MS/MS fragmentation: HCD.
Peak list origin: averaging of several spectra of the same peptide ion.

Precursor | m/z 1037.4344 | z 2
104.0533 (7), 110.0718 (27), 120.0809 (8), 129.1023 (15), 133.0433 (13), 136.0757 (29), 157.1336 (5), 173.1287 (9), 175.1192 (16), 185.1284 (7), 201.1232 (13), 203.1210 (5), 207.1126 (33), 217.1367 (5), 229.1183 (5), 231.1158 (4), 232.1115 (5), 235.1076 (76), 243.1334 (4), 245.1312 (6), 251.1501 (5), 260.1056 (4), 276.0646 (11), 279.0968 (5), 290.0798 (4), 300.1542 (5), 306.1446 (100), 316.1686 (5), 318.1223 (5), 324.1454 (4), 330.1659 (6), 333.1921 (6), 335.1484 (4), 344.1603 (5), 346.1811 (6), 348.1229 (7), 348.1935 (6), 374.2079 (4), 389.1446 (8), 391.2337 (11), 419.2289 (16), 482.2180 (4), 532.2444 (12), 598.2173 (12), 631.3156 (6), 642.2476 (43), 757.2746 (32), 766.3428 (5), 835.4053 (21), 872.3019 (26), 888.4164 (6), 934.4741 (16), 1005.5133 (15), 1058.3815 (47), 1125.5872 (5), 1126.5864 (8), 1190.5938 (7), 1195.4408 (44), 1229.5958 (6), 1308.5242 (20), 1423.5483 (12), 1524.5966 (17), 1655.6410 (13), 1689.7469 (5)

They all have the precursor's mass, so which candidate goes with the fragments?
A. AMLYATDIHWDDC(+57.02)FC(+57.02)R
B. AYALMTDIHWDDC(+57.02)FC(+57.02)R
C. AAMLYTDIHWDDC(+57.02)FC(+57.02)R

Choice B, AYALMTDIHWDDC(+57.02)FC(+57.02)R. b and y ions with a match: 14 for A, 17 for B and 13 for C.

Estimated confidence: 99%
Annotation: y1 (175.1192), y2 (335.1484), y3 (482.2180), y4 (642.2476), y5 (757.2746), y6 (872.3019), y7 (1058.3815), y8 (1195.4408), y8++ (598.2173), y9 (1308.5242), y10 (1423.5483), y11 (1524.5966), y12 (1655.6410), b2 (235.1076), b3 (306.1446), b4 (419.2289), b7 (766.3428), y2-NH3 (318.1223), a2 (207.1126), a4 (391.2337), internal AL-CO (157.1336), internal AL (185.1284), internal DI-CO (201.1232), internal LM-CO (217.1367), internal DI (229.1183), internal LM (245.1312), internal IH (251.1501), internal DC(+57.02) (276.0646), internal ALM (316.1686), internal HW (324.1454), internal TDI (330.1659), internal LMT (346.1811), internal MTD (348.1229), internal YAL (348.1935), imm(M) (104.0533), imm(H) (110.0718), imm(F) (120.0809), imm(C(cam)) (133.0433), imm(Y) (136.0757)